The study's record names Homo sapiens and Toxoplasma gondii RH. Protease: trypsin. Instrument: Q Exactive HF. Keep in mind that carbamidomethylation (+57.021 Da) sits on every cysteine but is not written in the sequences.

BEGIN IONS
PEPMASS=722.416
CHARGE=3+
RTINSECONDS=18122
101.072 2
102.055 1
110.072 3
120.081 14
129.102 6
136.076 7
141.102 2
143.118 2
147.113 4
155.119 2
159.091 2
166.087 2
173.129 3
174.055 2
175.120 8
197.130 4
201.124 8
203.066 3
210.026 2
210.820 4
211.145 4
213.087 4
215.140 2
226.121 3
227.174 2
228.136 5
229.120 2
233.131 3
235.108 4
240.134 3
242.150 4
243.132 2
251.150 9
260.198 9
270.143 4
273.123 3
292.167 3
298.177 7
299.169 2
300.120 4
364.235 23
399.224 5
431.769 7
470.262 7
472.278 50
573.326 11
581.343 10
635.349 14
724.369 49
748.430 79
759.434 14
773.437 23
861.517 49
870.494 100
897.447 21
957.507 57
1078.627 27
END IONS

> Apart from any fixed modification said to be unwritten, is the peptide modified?
Modifications to report: none.

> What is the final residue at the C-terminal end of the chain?
The residue is lysine (K).

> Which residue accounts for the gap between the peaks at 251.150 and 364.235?
With a residue mass of 113.084, leucine or isoleucine (L/I) matches the gap of 113.085.

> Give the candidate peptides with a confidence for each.
IHLPSSLLFSLSPSLTPDLK
How sure: firm

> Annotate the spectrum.
- 870.494: y8
- 748.430: b7
- 957.507: y9
- 472.278: y4
- 861.517: b8
- 773.437: y7
- 364.235: b3
- 635.349: b6
- 120.081: F immonium
- 573.326: y5
- 260.198: y2
- 251.150: b2
- 201.124: SL internal
- 298.177: LPS internal
- 470.262: y9-H2O^2+
- 129.102: y1-H2O
- 399.224: PSLT internal
- 211.145: LP internal
- 235.108: FS internal
- 213.087: PD internal
- 197.130: LT-H2O internal
- 147.113: y1
- 173.129: SL-CO internal
- 110.072: H immonium
- 215.140: LT internal
- 229.120: DL internal
- 227.174: LL internal

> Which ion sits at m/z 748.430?
The ion at m/z 748.430 is b7, corresponding to the first 7 residues (IHLPSSL), charge 1+.

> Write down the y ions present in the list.
y1, y2, y4, y5, y7, y8 and y9.